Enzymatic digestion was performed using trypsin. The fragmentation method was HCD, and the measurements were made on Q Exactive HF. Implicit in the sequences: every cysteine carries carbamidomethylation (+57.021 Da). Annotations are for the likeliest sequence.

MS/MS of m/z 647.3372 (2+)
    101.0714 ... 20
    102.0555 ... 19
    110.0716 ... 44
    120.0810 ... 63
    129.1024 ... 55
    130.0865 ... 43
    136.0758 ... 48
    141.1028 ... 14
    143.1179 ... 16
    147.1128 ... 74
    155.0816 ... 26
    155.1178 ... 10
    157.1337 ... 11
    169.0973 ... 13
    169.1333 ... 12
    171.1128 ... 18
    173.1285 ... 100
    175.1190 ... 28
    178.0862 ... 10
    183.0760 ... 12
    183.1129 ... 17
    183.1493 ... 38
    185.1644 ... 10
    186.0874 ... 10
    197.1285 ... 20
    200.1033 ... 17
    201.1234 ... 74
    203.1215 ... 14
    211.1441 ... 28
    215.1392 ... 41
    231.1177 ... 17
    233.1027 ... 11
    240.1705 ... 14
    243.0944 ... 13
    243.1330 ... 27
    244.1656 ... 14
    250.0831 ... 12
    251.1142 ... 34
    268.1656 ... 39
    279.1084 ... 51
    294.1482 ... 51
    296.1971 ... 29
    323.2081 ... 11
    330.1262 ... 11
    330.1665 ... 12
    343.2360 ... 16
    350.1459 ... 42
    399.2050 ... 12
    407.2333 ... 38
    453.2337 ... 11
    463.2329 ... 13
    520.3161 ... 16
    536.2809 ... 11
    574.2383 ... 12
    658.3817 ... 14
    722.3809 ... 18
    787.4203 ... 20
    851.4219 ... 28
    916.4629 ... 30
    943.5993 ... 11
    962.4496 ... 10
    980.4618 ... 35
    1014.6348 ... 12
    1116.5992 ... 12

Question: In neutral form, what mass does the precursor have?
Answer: It is 1292.660 Da, since (m/z − 1.00728) × 2 gives that value.

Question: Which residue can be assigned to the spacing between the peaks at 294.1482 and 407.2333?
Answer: A difference of 113.0851 is observed; it matches leucine or isoleucine (L/I), residue mass 113.0841.

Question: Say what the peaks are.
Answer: 147.11 [y1 +K] | 294.15 [y2 +M(+15.99)] | 407.23 [y3 +L] | 520.32 [y4 +I] | 722.38 [y6 +SD] | 851.42 [y7 +E] | 980.46 [y8 +E] | 201.12 [b2 +LS] | 129.10 [y1-H2O] | 130.09 [y1-NH3] | 343.24 [y3-CH4SO] | 658.38 [y6-CH4SO] | 787.42 [y7-CH4SO] | 916.46 [y8-CH4SO] | 962.45 [y8-H2O] | 183.11 [b2-H2O] | 296.20 [b3-H2O] | 173.13 [a2] | 330.17 [int SIE] | 102.06 [imm(E)]

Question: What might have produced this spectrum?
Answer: LSIEESDILM(+15.99)K, probability 0.99

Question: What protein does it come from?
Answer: Actin-related protein 2/3 complex subunit 5 (arx-7, O61861, Caenorhabditis elegans), residues 98 to 108.

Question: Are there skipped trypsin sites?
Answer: The peptide contains none.

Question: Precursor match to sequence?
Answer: The calculated m/z is 647.3340, so the error is +5.0 ppm.